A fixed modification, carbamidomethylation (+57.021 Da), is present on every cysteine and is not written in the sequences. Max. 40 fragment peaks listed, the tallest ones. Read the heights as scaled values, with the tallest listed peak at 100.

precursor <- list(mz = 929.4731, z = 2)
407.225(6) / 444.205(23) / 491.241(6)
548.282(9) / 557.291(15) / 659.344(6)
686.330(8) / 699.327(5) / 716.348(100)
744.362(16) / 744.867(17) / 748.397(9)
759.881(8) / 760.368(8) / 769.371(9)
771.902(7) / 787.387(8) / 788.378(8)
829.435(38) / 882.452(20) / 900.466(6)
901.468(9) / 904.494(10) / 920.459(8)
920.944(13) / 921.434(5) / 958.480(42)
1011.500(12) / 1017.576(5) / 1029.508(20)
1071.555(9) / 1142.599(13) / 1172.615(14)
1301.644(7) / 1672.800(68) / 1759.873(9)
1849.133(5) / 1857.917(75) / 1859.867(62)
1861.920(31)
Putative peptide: DTVQLETLELPQGCVR
Estimated probability: 99%
Competing matches: n/a
Elemental formula: C78H132N22O28S | Share of listed intensity explained: 51% | Cleavages seen: 9 of 15 | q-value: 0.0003 | Protein: Peptidyl-prolyl cis-trans isomerase FKBP10 (Fkbp10, Q61576) | Neutral mass: 1856.932 Da
Fragment ions: 491.24 = y4; 716.35 = y6 +PQ; 829.44 = y7 +L; 958.48 = y8 +E; 1071.56 = y9 +L; 1172.62 = y10 +T; 1301.64 = y11 +E; 771.90 = y13++ +QL; 444.21 = b4; 557.29 = b5 +L; 686.33 = b6 +E; 787.39 = b7 +T; 900.47 = b8 +L; 1029.51 = b9 +E; 1142.60 = b10 +L; 699.33 = y6-NH3; 769.37 = b7-H2O; 882.45 = b8-H2O; 1011.50 = b9-H2O; 920.46 = precursor-H2O++; 920.94 = precursor-NH3++

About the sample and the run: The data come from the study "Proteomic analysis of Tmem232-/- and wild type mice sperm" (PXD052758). Organism of origin: Mus musculus. Conditions of this sample: material: sperm from caudal epididymis; time: 8 weeks old; multiplexed genotypes: Tmem232 knockout and wild type. Proteolysis: trypsin. The mass spectrometer was timsTOF Pro. These are deconvoluted peaks, so an ion of higher charge, the precursor included, can appear at its 1+ m/z.